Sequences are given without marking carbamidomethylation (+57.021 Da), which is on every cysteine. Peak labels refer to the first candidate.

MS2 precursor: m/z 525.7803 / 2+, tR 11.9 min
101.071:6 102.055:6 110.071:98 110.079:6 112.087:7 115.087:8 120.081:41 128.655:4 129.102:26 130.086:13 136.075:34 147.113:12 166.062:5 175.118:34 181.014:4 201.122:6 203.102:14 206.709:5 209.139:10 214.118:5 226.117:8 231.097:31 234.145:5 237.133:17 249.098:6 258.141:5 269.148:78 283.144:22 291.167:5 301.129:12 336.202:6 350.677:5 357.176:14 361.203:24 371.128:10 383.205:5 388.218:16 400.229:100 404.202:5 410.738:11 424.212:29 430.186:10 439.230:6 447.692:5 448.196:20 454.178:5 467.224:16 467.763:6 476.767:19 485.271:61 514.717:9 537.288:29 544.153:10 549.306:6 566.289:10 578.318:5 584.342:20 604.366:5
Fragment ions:
147.113  y1+
234.145  y2+
291.167  y3+
388.218  y4+
485.271  y5+
584.342  y6+
361.203  y7++
410.738  y8++
231.097  b2+
467.224  b4+
566.289  b5+
129.102  y1-H2O+
130.086  y1-NH3+
203.102  a2+
439.230  a4+
336.202  internal-VHV
102.055  imm E
110.071  imm H
First choice: TEVHVPPGSK (99%)
PTMs: none
Calculated mass: 1049.5506 Da
Mass error: -4.3 ppm
Intensity explained: 38%
Bonds covered: 8 of 9
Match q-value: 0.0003
Observed mass: 1049.546 Da

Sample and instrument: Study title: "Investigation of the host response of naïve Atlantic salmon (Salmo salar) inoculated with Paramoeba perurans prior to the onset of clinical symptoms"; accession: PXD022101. The origin of the sample is Salmo salar. Sample conditions: material: blood serum. Peptides were produced with trypsin as the protease. Mass spectrometer Q Exactive, fragmentation HCD.